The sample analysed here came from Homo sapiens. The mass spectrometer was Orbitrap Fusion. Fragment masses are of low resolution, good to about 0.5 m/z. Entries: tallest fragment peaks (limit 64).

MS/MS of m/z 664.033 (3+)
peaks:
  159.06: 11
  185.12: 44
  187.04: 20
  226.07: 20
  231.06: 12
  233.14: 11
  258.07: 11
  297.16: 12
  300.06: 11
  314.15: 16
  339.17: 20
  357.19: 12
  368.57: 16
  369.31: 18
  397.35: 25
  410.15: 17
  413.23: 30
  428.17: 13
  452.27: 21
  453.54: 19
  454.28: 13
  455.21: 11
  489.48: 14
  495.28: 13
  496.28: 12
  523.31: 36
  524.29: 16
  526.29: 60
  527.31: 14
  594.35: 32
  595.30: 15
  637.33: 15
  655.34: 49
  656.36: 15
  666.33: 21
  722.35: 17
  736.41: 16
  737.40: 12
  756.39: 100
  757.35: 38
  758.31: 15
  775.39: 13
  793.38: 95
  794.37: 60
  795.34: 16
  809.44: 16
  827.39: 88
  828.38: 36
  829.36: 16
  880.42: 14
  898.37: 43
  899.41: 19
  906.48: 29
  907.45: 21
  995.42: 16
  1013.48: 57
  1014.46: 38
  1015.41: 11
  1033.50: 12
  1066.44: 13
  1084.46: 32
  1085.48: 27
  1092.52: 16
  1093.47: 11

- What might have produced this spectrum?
  APGALLAAAGLADAATEIVER[+10.0083] (high, 99%)

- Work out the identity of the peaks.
  y1 at 185.12, y2 at 314.15, y3 at 413.23, y4 at 526.29, y5 at 655.34, y6 at 756.39, y7 at 827.39, y8 at 898.37, y9 at 1013.48, y10 at 1084.46, b3 at 226.07, b4 at 297.16, b5 at 410.15, b6 at 523.31, b7 at 594.35, b9 at 736.41, b10 at 793.38, b10^2 at 397.35, b11 at 906.48, b12^2 at 489.48, b13 at 1092.52, y7-H2O at 809.44, y8-H2O at 880.42, y9-H2O at 995.42, b10-H2O at 775.39, a6 at 495.28, y5-H2O or a8 at 637.33, b6 M+1 at 524.29, y4 M+1 at 527.31, b7 M+1 at 595.30, y5 M+1 at 656.36, y6 M+1 at 757.35, b10 M+1 at 794.37, y7 M+1 at 828.38, y8 M+1 at 899.41, b11 M+1 at 907.45, y9 M+1 at 1014.46, y10 M+1 at 1085.48, b13 M+1 at 1093.47